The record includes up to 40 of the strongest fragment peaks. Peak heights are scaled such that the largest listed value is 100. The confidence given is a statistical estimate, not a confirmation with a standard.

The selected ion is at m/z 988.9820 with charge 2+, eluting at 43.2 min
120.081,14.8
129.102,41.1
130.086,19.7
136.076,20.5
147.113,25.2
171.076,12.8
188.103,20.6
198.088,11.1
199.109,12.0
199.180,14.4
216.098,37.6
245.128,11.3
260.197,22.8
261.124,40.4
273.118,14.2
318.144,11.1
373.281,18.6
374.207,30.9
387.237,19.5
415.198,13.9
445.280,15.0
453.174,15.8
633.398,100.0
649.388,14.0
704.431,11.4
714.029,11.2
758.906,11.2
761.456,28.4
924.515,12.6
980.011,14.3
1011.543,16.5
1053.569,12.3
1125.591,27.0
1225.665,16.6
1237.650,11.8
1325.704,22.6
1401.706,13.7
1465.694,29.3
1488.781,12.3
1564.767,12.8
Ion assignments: no assignments
Ranking: unidentified

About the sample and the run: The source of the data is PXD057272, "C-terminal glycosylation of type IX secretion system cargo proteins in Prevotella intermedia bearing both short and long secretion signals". In terms of species, the sample is from Prevotella intermedia ATCC 25611 = DSM 20706. Experimental condition: strain: ATCC 25611; medium: brain-heart infusion and tryptic soy broth with hemin, vitamin K and cysteine; time: 24 h growth. Proteins were subjected to digestion with trypsin. Data were collected on Orbitrap Fusion Lumos.